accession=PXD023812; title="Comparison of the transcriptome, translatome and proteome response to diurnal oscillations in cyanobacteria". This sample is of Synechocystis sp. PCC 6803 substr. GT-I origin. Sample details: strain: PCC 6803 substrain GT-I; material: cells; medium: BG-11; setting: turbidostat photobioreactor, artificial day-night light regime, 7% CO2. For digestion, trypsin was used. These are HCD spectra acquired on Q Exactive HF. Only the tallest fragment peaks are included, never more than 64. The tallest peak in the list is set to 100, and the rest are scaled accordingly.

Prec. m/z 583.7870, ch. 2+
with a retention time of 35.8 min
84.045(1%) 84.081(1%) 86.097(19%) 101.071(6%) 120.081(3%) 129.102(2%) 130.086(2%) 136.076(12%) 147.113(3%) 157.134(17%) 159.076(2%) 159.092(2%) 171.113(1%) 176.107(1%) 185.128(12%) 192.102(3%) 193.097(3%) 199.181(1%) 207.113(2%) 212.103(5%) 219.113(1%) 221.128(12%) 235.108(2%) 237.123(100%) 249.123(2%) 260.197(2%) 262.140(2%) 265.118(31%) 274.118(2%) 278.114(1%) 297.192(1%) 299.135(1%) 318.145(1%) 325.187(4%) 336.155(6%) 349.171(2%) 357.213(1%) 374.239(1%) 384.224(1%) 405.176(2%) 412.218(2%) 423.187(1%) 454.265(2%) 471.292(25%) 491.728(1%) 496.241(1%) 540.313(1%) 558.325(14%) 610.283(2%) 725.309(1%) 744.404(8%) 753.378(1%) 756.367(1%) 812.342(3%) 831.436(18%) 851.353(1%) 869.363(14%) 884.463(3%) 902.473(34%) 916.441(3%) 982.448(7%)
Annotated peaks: 84.08 (immonium K-NH3); 86.10 (immonium L/I); 120.08 (immonium F); 129.10 (y1-H2O); 130.09 (y1-NH3); 147.11 (y1); 157.13 (a2); 185.13 (b2); 262.14 (y2); 349.17 (y3); 491.73 (y9^2); 496.24 (y4); 610.28 (y5); 725.31 (y6); 812.34 (y7); 851.35 (y8-H2O); 869.36 (y8); 982.45 (y9)
Best candidate: ALLGSDNFSDK
Match probability: 99%
Modified residues: none; Molecular formula: C50H79N13O19; Monoisotopic mass: 1165.5615 Da; Precursor mass error: -1.8 ppm; Bond coverage: 9 of 10; Protein: Sll1663 protein (sll1663, P72807); Protein's organism: Synechocystis sp.; Precursor neutral mass: 1165.559 Da